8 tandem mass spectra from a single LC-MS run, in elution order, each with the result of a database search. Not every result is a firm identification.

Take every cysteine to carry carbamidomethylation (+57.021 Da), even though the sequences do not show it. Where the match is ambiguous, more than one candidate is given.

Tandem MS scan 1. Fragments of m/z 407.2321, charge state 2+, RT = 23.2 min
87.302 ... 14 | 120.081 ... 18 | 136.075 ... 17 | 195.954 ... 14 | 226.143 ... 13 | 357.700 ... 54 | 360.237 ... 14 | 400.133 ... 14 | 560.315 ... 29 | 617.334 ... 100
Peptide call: VPGGGAISR
Estimated confidence: 85%
Calculated mass: 812.4505 Da
Species: Cupriavidus metallidurans
Neutral mass: 812.450 Da
Stretches of unproven order: G4-R9
Ion assignments:
87.302 ... 14 ? | 120.081 ... 18 ? | 136.075 ... 17 ? | 195.954 ... 14 ? | 226.143 ... 13 ? | 357.700 ... 54 y8^2 | 360.237 ... 14 ? | 400.133 ... 14 ? | 560.315 ... 29 y6 | 617.334 ... 100 y7

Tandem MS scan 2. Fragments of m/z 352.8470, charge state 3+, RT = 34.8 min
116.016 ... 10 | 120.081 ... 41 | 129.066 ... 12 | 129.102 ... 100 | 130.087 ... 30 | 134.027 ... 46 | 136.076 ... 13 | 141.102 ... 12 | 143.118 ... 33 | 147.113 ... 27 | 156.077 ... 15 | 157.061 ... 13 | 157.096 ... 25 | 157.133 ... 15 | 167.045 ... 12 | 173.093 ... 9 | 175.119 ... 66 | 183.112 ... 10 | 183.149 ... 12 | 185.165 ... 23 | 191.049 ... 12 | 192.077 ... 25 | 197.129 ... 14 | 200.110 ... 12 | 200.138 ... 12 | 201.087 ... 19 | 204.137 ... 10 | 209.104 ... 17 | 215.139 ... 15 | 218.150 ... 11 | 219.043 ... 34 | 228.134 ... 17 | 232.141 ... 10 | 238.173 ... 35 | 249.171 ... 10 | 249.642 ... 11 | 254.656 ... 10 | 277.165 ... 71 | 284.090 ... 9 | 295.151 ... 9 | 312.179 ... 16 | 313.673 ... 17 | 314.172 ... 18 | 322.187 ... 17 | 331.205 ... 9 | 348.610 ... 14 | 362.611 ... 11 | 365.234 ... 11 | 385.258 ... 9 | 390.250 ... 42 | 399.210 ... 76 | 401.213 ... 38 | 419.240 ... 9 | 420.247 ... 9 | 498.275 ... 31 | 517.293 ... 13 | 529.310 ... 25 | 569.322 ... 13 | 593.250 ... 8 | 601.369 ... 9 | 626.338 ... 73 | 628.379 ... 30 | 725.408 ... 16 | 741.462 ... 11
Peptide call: not identified
Neutral mass: 1055.519 Da
A peptide near this m/z would explain some peaks: LAEIVKPER, charge 3, m/z 352.21; its peaks: y1 175.119, b3 314.172, y3 401.213, y4 529.310, y5 628.379, y6 741.462

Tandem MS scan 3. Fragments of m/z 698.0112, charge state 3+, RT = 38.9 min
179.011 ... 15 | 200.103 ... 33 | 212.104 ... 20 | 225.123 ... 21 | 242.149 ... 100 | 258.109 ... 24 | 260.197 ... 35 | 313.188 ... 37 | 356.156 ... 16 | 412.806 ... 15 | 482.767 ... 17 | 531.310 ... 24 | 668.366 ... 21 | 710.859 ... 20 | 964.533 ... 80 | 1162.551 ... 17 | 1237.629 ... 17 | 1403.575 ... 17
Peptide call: unassigned
Neutral mass: 2091.012 Da

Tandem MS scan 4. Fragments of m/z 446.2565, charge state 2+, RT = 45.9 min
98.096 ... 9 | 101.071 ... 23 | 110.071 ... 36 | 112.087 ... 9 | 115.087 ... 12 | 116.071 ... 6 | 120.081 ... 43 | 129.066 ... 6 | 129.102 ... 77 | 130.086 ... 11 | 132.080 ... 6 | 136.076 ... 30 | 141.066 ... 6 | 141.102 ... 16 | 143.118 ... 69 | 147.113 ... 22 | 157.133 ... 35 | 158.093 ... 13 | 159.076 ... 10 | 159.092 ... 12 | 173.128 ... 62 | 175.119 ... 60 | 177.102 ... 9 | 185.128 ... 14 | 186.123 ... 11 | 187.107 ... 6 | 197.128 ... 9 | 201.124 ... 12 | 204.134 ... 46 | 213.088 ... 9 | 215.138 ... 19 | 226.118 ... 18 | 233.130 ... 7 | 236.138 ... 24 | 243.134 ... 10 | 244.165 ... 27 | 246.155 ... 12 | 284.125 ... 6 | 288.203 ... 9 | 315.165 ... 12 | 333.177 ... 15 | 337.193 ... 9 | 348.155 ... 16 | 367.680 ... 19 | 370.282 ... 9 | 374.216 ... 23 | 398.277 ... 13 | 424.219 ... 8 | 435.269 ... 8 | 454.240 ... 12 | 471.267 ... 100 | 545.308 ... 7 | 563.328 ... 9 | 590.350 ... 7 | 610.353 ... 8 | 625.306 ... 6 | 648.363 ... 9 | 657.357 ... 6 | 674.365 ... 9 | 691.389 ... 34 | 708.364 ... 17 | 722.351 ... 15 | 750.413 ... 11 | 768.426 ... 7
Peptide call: TVQQFLR
Estimated confidence: 90%
Calculated mass: 890.4974 Da
Species: Cupriavidus metallidurans
Neutral mass: 890.498 Da
Stretches of unproven order: T1-V2
Ion assignments:
98.096 ... 9 ? | 101.071 ... 23 imm Q | 110.071 ... 36 ? | 112.087 ... 9 imm R-NH3 | 115.087 ... 12 ? | 116.071 ... 6 ? | 120.081 ... 43 imm F | 129.066 ... 6 ? | 129.102 ... 77 ? | 130.086 ... 11 ? | 132.080 ... 6 ? | 136.076 ... 30 ? | 141.066 ... 6 ? | 141.102 ... 16 ? | 143.118 ... 69 ? | 147.113 ... 22 ? | 157.133 ... 35 ? | 158.093 ... 13 y1-NH3 | 159.076 ... 10 ? | 159.092 ... 12 ? | 173.128 ... 62 a2 | 175.119 ... 60 y1 | 177.102 ... 9 ? | 185.128 ... 14 ? | 186.123 ... 11 ? | 187.107 ... 6 ? | 197.128 ... 9 ? | 201.124 ... 12 b2 | 204.134 ... 46 ? | 213.088 ... 9 ? | 215.138 ... 19 ? | 226.118 ... 18 ? | 233.130 ... 7 ? | 236.138 ... 24 ? | 243.134 ... 10 ? | 244.165 ... 27 ? | 246.155 ... 12 ? | 284.125 ... 6 ? | 288.203 ... 9 y2 | 315.165 ... 12 ? | 333.177 ... 15 ? | 337.193 ... 9 ? | 348.155 ... 16 ? | 367.680 ... 19 ? | 370.282 ... 9 ? | 374.216 ... 23 ? | 398.277 ... 13 ? | 424.219 ... 8 ? | 435.269 ... 8 y3 | 454.240 ... 12 ? | 471.267 ... 100 ? | 545.308 ... 7 ? | 563.328 ... 9 y4 | 590.350 ... 7 ? | 610.353 ... 8 ? | 625.306 ... 6 ? | 648.363 ... 9 ? | 657.357 ... 6 ? | 674.365 ... 9 y5-NH3 | 691.389 ... 34 y5 | 708.364 ... 17 ? | 722.351 ... 15 ? | 750.413 ... 11 ? | 768.426 ... 7 ?

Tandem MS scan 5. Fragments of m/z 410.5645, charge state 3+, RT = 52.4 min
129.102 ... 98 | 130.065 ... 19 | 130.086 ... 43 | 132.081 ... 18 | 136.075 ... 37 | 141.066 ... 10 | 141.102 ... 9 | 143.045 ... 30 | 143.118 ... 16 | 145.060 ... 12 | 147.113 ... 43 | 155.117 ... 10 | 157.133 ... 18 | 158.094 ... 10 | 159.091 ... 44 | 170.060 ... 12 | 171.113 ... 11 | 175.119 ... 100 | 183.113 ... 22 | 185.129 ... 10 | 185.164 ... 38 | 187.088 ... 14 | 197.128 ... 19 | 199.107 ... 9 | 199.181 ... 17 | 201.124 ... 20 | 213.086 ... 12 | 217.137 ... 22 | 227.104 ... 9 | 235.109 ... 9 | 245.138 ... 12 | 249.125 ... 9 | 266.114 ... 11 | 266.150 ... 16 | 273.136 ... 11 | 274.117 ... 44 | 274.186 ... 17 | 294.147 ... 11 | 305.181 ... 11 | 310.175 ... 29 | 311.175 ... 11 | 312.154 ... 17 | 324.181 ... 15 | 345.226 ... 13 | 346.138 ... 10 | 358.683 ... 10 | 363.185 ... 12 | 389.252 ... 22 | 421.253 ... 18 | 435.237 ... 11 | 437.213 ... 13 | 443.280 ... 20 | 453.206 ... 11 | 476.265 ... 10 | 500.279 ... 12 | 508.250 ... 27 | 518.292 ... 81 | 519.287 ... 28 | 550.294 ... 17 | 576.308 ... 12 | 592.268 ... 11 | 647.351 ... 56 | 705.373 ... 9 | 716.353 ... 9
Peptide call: KLGFHPEFVR
Estimated confidence: 90%
Calculated mass: 1228.6717 Da
Species: Cupriavidus metallidurans
Neutral mass: 1228.672 Da
Stretches of unproven order: K1-H5
Ion assignments:
129.102 ... 98 ? | 130.065 ... 19 ? | 130.086 ... 43 ? | 132.081 ... 18 ? | 136.075 ... 37 ? | 141.066 ... 10 ? | 141.102 ... 9 b3-H2O^2 | 143.045 ... 30 ? | 143.118 ... 16 ? | 145.060 ... 12 ? | 147.113 ... 43 ? | 155.117 ... 10 ? | 157.133 ... 18 ? | 158.094 ... 10 y1-NH3 | 159.091 ... 44 ? | 170.060 ... 12 ? | 171.113 ... 11 ? | 175.119 ... 100 y1 | 183.113 ... 22 ? | 185.129 ... 10 ? | 185.164 ... 38 ? | 187.088 ... 14 ? | 197.128 ... 19 ? | 199.107 ... 9 ? | 199.181 ... 17 ? | 201.124 ... 20 ? | 213.086 ... 12 ? | 217.137 ... 22 ? | 227.104 ... 9 ? | 235.109 ... 9 ? | 245.138 ... 12 ? | 249.125 ... 9 ? | 266.114 ... 11 ? | 266.150 ... 16 ? | 273.136 ... 11 ? | 274.117 ... 44 ? | 274.186 ... 17 y2 | 294.147 ... 11 ? | 305.181 ... 11 ? | 310.175 ... 29 ? | 311.175 ... 11 ? | 312.154 ... 17 ? | 324.181 ... 15 y5^2 | 345.226 ... 13 ? | 346.138 ... 10 ? | 358.683 ... 10 ? | 363.185 ... 12 ? | 389.252 ... 22 ? | 421.253 ... 18 y3 | 435.237 ... 11 ? | 437.213 ... 13 ? | 443.280 ... 20 ? | 453.206 ... 11 ? | 476.265 ... 10 ? | 500.279 ... 12 ? | 508.250 ... 27 ? | 518.292 ... 81 ? | 519.287 ... 28 b9-H2O^2 | 550.294 ... 17 y4 | 576.308 ... 12 ? | 592.268 ... 11 ? | 647.351 ... 56 y5 | 705.373 ... 9 ? | 716.353 ... 9 ?

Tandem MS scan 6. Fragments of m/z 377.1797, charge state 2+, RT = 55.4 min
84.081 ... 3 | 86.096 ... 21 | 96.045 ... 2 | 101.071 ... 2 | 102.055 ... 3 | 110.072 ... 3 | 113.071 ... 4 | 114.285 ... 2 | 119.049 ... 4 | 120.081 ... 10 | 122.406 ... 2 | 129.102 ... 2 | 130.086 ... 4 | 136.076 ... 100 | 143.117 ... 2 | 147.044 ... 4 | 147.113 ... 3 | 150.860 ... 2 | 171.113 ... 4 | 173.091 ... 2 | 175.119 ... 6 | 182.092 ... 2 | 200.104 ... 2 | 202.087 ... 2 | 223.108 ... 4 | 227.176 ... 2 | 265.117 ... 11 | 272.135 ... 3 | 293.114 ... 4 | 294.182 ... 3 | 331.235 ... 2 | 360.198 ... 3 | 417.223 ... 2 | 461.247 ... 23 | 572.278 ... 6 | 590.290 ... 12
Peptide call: no peptide assigned
Neutral mass: 752.345 Da

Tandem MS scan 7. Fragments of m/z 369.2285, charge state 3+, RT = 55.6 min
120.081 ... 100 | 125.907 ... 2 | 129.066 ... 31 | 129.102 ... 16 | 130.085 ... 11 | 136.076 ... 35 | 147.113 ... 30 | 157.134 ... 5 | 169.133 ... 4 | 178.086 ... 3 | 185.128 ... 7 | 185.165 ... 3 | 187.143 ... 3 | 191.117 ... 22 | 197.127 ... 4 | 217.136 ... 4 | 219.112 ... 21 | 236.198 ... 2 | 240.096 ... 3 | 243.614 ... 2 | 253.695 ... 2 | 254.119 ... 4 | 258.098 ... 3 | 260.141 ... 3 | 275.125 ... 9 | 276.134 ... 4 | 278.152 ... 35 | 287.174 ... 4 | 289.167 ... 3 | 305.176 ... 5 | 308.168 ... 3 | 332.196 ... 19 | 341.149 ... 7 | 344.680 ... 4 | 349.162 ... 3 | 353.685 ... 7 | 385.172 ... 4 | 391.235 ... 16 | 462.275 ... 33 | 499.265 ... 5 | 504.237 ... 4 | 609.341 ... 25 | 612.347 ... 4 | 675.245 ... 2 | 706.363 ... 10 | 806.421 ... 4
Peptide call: unknown
Neutral mass: 1104.664 Da

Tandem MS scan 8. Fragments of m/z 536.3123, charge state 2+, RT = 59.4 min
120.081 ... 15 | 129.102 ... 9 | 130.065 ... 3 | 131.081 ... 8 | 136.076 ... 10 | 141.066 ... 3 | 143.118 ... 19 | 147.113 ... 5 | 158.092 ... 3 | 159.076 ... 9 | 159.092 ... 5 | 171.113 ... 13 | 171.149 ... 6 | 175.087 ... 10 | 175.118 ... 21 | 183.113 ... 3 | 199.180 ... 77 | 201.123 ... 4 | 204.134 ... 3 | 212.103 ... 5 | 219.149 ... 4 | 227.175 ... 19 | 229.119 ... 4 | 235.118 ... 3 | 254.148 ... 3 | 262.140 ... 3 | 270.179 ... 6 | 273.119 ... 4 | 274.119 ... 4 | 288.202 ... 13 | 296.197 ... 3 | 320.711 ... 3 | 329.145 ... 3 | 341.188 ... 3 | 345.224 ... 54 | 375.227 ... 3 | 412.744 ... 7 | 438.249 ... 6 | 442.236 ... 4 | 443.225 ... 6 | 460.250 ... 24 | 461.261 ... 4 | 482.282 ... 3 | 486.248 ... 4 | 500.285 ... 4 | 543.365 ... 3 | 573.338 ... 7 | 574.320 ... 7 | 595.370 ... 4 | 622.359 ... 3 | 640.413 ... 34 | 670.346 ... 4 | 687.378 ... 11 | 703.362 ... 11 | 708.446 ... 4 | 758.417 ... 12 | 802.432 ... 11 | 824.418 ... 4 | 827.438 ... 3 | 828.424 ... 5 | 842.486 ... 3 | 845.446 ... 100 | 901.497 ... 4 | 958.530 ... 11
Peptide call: not identified
Neutral mass: 1070.610 Da
A peptide near this m/z would explain some peaks: GLVVEAQLDK, charge 2, m/z 536.31; its peaks: y1 147.113, b2 171.113, y2 262.140, b3 270.179, y5 574.320, y6 703.362, y7 802.432, y8 901.497

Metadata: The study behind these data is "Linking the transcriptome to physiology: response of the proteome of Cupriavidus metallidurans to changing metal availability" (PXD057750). The sample was taken from Cupriavidus metallidurans CH34. Sample conditions: medium: Tris-buffered mineral salt medium with sodium gluconate. Enzymatic digestion was performed using trypsin. For these measurements the instrument was Orbitrap Exploris 480 and fragmentation was done by HCD.